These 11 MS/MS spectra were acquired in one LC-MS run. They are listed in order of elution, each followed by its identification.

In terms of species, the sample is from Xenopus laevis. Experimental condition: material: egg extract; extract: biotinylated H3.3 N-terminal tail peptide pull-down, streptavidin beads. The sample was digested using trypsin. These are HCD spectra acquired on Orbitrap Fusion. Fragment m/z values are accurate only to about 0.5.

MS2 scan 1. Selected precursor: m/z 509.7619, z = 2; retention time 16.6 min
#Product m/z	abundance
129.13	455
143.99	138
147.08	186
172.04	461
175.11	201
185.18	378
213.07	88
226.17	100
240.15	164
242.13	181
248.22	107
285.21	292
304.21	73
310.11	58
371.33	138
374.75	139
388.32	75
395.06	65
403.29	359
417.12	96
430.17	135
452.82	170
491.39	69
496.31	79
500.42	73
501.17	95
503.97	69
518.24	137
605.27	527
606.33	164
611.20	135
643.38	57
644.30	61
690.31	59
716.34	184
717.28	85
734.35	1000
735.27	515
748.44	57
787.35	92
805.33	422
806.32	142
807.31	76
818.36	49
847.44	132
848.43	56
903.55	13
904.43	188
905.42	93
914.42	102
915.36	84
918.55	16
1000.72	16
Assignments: {"734.35": "y6", "605.27": "y5", "735.27": "y6+i", "172.04": "b2", "285.21": "b3", "175.11": "y1", "904.43": "y8", "716.34": "y6-H2O", "452.82": "y8(2+)", "606.33": "y5+i", "143.99": "a2", "518.24": "y4", "847.44": "y7", "417.12": "y3", "501.17": "b5", "905.42": "y8+i", "304.21": "y2", "848.43": "y7+i"}
First choice: NGIESTLER
Probability correct: 0.99
Other candidates: none
Precursor mass error: +0.2 ppm
Bonds covered: 8 of 8
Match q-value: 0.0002

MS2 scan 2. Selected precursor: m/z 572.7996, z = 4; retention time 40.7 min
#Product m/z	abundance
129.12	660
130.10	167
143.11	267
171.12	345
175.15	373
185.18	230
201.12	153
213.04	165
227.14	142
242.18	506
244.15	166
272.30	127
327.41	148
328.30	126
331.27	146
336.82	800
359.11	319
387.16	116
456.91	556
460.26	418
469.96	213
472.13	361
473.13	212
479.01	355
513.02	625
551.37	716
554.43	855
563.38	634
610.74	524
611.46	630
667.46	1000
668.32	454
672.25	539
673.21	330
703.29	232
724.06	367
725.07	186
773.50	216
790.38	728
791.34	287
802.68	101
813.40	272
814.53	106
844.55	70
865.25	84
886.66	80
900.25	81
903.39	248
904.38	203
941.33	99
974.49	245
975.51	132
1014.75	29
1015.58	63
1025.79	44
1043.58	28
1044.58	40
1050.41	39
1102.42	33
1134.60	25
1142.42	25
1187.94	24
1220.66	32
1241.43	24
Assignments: {"667.46": "b13(2+)", "554.43": "b11(2+)", "336.82": "y6(2+)", "672.25": "y6", "610.74": "b12(2+)", "460.26": "y4", "175.15": "y1", "724.06": "b14(2+)", "359.11": "y3", "143.11": "b2", "773.50": "b15(2+)", "272.30": "y2", "1050.41": "b10"}
First choice: AAFHQAASEHGLIIVAPDTSPR
Probability correct: 0.99
Other candidates: none
Precursor mass error: -0.7 ppm
Bonds covered: 12 of 21
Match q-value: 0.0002

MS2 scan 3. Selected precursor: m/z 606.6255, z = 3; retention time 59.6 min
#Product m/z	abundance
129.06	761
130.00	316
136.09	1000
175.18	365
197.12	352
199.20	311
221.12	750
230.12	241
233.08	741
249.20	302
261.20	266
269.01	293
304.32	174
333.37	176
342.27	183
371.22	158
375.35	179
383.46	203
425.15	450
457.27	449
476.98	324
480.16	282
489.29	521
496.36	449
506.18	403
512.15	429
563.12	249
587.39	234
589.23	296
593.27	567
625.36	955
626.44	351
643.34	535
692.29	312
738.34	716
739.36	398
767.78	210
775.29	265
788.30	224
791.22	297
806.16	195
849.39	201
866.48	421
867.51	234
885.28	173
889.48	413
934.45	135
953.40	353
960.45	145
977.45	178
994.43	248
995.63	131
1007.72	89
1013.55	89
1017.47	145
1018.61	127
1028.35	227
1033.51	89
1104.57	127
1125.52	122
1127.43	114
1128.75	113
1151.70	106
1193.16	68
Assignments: {"136.09": "imm(Y)", "625.36": "y5", "738.34": "y6", "425.15": "y3", "496.36": "y4", "866.48": "y7", "739.36": "y6+i", "175.18": "y1", "626.44": "y5+i", "476.98": "b8(2+)", "269.01": "b3-H2O", "563.12": "y9(2+)", "994.43": "y8", "867.51": "y7+i", "934.45": "b8-H2O", "995.63": "y8+i", "1125.52": "y9"}
First choice: QGTQDYMQQLEAHLR
Probability correct: 0.99
Other candidates: none
Precursor mass error: +1.1 ppm
Bonds covered: 8 of 14
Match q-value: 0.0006

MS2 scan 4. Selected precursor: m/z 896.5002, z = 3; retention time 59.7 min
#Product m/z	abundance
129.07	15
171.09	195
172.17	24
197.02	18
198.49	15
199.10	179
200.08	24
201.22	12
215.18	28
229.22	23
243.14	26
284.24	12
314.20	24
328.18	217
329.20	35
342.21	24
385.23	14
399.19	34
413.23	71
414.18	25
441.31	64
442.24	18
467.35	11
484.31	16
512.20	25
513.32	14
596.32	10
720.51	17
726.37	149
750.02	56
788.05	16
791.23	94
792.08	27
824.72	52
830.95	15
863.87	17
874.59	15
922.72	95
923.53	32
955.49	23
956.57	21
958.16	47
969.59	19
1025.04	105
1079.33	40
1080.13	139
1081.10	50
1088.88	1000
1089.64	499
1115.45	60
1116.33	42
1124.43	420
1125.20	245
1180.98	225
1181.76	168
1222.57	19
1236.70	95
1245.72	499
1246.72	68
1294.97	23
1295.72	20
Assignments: {"1088.88": "y19(2+)", "1124.43": "y20(2+)", "1180.98": "y21(2+)", "328.18": "b3", "171.09": "a2", "199.10": "b2", "726.37": "y19(3+)", "791.23": "y13(2+)", "413.23": "a4", "441.31": "b4", "750.02": "y20(3+)", "512.20": "b5", "955.49": "y8", "1294.97": "y23(2+)", "229.22": "y2-NH3", "442.24": "b4+i"}
First choice: VVEIAPAAQLDLQLRDRLTHDSVK
Probability correct: 0.90
Other candidates: none
Precursor mass error: +0.8 ppm
Bonds covered: 7 of 23
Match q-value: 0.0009
Source protein: Pyruvate carboxylase (pc.L, A0A974D4L2)
Location: 274-297
Protein's organism: Xenopus laevis

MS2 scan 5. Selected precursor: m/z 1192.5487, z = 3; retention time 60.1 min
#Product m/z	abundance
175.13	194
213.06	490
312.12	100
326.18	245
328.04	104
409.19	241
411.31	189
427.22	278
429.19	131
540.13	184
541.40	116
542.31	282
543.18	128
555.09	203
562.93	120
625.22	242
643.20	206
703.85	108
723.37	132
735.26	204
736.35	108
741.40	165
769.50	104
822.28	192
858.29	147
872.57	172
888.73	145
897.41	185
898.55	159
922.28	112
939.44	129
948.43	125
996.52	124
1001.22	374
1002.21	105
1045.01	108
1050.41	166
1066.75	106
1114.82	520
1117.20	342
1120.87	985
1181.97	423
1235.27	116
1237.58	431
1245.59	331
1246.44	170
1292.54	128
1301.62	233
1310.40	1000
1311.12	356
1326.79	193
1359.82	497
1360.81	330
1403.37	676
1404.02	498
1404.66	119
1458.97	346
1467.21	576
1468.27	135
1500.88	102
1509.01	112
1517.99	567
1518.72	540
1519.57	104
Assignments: {"1310.40": "y24(2+)", "1120.87": "y31(3+)", "1403.37": "y26(2+)", "1467.21": "y27(2+)", "1517.99": "y28(2+)", "1518.72": "b29(2+)", "1359.82": "y25(2+)", "1181.97": "y22(2+)", "1001.22": "y19(2+)", "1117.20": "y21(2+)", "1245.59": "y23(2+)", "542.31": "b5", "625.22": "b6-H2O", "643.20": "b6", "175.13": "y1", "1326.79": "y11", "411.31": "y3", "897.41": "y7", "540.13": "y4", "858.29": "b8", "429.19": "b4", "939.44": "b9-H2O", "543.18": "b5+i", "996.52": "y8", "562.93": "y9(2+)", "1404.66": "b27(2+)", "922.28": "y17(2+)", "1066.75": "y20(2+)", "312.12": "y2"}
First choice: TDPDLTQSVEQETMGTAESSAASDKVEEVEVHR
Probability correct: 0.99
Other candidates: none
Precursor mass error: +0.7 ppm
Bonds covered: 22 of 32
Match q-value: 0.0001
Source protein: Biotin--protein ligase (hlcs.L, A0A1L8HCG6)
Location: 199-231
Protein's organism: Xenopus laevis

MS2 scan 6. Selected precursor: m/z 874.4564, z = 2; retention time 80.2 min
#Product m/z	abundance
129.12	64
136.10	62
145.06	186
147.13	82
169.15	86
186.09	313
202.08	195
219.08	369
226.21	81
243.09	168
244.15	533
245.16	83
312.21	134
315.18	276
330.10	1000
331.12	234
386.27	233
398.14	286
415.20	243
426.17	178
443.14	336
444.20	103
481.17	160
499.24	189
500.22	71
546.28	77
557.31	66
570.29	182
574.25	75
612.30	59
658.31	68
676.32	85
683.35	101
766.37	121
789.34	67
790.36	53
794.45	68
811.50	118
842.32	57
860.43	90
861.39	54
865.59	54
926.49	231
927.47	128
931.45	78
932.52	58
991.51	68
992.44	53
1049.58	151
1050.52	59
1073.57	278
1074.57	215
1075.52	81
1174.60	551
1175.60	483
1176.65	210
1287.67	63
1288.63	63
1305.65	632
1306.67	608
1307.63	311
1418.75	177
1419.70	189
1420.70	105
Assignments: {"330.10": "b4", "1305.65": "y12", "1306.67": "y12+i", "1174.60": "y11", "244.15": "y2", "1175.60": "y11+i", "443.14": "b5", "1073.57": "y10", "315.18": "y3", "415.20": "a5", "386.27": "y4", "926.49": "y9", "1074.57": "y10+i", "202.08": "b3", "499.24": "y5", "1419.70": "y13+i", "145.06": "b2", "570.29": "y6", "426.17": "b5-NH3", "1418.75": "y13", "312.21": "b4-H2O", "927.47": "y9+i", "811.50": "y8", "444.20": "b5+i", "683.35": "y7", "147.13": "y1", "226.21": "y2-H2O", "546.28": "a6", "574.25": "b6", "500.22": "y5+i", "658.31": "b7-NH3", "557.31": "b6-NH3", "129.12": "y1-H2O", "1287.67": "y12-H2O", "865.59": "parent-H2O(2+)"}
First choice: SGGQIMTFDQLALAAPK
Probability correct: 0.99
Other candidates: none
Precursor mass error: +0.5 ppm
Bonds covered: 15 of 16
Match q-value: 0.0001

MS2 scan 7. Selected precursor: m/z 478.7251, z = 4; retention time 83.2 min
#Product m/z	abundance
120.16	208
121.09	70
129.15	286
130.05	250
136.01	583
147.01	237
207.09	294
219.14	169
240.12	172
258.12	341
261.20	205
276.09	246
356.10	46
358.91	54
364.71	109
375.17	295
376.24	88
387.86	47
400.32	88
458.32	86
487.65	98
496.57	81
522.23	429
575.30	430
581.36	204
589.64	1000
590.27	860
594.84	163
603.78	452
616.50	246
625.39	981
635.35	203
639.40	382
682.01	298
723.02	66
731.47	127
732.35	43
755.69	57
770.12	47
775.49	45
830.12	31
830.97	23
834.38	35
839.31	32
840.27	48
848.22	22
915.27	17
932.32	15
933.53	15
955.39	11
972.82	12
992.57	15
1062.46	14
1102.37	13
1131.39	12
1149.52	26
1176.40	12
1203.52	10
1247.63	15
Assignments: {"575.30": "b10(2+)", "258.12": "b2", "129.15": "y1-H2O", "147.01": "y1", "240.12": "b2-H2O", "723.02": "b13-H2O(2+)", "840.27": "b15(2+)", "1149.52": "b10"}
First choice: TRQEMEDVCGLTVSESK
Probability correct: 0.90
Other candidates: none
Precursor mass error: -0.0 ppm
Bonds covered: 4 of 16
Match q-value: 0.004
Source protein: Uncharacterized protein (XELAEV_18040122mg, A0A974H8L8)
Location: 64-80
Protein's organism: Xenopus laevis

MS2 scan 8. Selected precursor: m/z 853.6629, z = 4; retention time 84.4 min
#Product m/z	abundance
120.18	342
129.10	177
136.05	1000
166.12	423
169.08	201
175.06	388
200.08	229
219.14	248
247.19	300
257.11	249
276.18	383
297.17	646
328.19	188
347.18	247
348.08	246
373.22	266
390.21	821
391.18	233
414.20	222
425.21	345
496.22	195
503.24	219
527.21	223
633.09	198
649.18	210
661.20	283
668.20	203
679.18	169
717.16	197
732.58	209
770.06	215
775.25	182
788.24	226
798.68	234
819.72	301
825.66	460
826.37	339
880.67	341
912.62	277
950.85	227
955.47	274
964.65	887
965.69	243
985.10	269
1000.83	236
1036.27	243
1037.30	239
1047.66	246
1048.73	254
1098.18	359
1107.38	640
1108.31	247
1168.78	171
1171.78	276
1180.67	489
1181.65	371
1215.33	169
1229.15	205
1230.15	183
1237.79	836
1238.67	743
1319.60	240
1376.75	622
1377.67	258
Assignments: {"136.05": "imm(Y)", "964.65": "b15(2+)", "1237.79": "b20(2+)", "1107.38": "b18(2+)", "1180.67": "b19(2+)", "825.66": "b20(3+)", "166.12": "y1", "1098.18": "b18-H2O(2+)", "120.18": "imm(F)", "661.20": "y6", "1171.78": "b19-H2O(2+)", "955.47": "b15-H2O(2+)", "219.14": "y2-H2O", "347.18": "y3-H2O", "1047.66": "b17-H2O(2+)", "1319.60": "b21(2+)", "527.21": "b4", "414.20": "b3", "775.25": "y7"}
First choice: EFHLEYDKLEERPQLPSTFNYNPAQQAF
Probability correct: 0.90
Other candidates: none
Precursor mass error: +0.5 ppm
Bonds covered: 9 of 27
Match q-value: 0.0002

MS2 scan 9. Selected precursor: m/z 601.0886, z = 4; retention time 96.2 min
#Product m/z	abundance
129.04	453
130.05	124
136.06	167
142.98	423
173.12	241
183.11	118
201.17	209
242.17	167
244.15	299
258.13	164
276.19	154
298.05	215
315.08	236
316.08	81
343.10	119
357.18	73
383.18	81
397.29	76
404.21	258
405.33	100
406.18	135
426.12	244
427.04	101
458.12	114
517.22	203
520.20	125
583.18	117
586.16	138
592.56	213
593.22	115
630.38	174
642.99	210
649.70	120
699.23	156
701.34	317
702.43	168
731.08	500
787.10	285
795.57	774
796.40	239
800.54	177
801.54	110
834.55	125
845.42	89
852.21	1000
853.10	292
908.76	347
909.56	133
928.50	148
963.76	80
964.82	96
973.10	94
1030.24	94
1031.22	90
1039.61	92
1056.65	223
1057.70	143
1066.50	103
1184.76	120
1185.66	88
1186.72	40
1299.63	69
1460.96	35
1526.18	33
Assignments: {"852.21": "y14(2+)", "795.57": "y13(2+)", "731.08": "y12(2+)", "129.04": "y1-H2O", "142.98": "b2", "908.76": "y15(2+)", "701.34": "y6", "244.15": "a3", "404.21": "y3", "315.08": "a4", "1056.65": "y9", "517.22": "y4", "800.54": "y7", "630.38": "y5", "702.43": "y6+i", "136.06": "imm(Y)", "258.13": "y2-H2O", "699.23": "b7", "276.19": "y2", "928.50": "y8", "1057.70": "y9+i", "586.16": "b6", "1184.76": "y10", "649.70": "y11(2+)", "343.10": "b4", "593.22": "y10(2+)", "458.12": "b5", "405.33": "y3+i", "1030.24": "y17(2+)", "1039.61": "y9-NH3", "1185.66": "y10+i", "963.76": "y16-H2O(2+)", "1460.96": "y12"}
First choice: AAEADQIIEYLKQQVALLKEK
Probability correct: 0.99
Other candidates: none
Precursor mass error: -0.5 ppm
Bonds covered: 17 of 20
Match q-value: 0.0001

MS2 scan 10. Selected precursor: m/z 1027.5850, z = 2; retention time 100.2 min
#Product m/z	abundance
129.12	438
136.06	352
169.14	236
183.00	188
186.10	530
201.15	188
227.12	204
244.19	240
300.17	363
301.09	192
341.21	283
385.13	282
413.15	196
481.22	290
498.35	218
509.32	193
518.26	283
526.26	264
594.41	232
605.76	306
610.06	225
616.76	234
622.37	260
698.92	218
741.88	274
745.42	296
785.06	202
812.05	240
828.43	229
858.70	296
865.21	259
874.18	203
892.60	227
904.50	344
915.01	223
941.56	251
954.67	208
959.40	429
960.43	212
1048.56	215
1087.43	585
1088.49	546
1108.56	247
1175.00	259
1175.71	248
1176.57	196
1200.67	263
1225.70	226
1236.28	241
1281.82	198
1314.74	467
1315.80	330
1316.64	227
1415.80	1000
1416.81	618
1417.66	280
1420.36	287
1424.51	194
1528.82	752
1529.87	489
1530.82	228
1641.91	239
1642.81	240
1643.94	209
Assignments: {"1415.80": "y12", "1528.82": "y13", "1416.81": "y12+i", "1087.43": "y9", "186.10": "b2", "1529.87": "y13+i", "1314.74": "y11", "959.40": "y8", "300.17": "b3", "1315.80": "y11+i", "745.42": "y6", "518.26": "y4", "385.13": "a4", "526.26": "b5", "1200.67": "y10", "622.37": "b6-NH3", "941.56": "y8-H2O", "1642.81": "y14+i", "1641.91": "y14", "169.14": "b2-NH3", "498.35": "a5", "960.43": "y8+i", "413.15": "b4", "509.32": "b5-NH3"}
First choice: GQNLLLTNLQTIQVTLER
Probability correct: 0.99
Other candidates: none
Precursor mass error: +1.1 ppm
Bonds covered: 11 of 17
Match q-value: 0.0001

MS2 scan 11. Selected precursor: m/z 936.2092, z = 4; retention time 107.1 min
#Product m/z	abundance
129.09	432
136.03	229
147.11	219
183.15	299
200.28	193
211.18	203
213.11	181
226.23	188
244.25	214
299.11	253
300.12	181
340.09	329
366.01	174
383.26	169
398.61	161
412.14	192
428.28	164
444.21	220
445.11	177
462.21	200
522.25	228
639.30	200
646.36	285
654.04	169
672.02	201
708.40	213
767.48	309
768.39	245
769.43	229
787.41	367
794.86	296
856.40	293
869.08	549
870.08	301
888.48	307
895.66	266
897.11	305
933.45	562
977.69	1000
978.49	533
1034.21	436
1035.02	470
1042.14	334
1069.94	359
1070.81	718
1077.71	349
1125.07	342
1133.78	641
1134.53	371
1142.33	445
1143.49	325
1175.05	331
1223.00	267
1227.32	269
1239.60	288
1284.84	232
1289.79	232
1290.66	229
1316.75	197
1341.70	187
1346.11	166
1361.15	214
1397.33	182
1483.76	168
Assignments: {"977.69": "y16(2+)", "1133.78": "y19(2+)", "1142.33": "y9", "1034.21": "y17(2+)", "129.09": "y1-H2O", "1069.94": "y18(2+)", "1077.71": "b20(2+)", "1143.49": "y9+i", "767.48": "y6", "794.86": "y13(2+)", "1227.32": "b23(2+)", "1289.79": "y10", "1290.66": "y10+i", "444.21": "b5-H2O", "147.11": "y1", "462.21": "b5", "654.04": "b12(2+)", "383.26": "y3"}
First choice: GM[Oxidation]GTVTFEQPIEAVQAISMFNGQFLFDRPMHVK
Probability correct: 0.90
Other candidates: none
Precursor mass error: -2.0 ppm
Bonds covered: 12 of 32
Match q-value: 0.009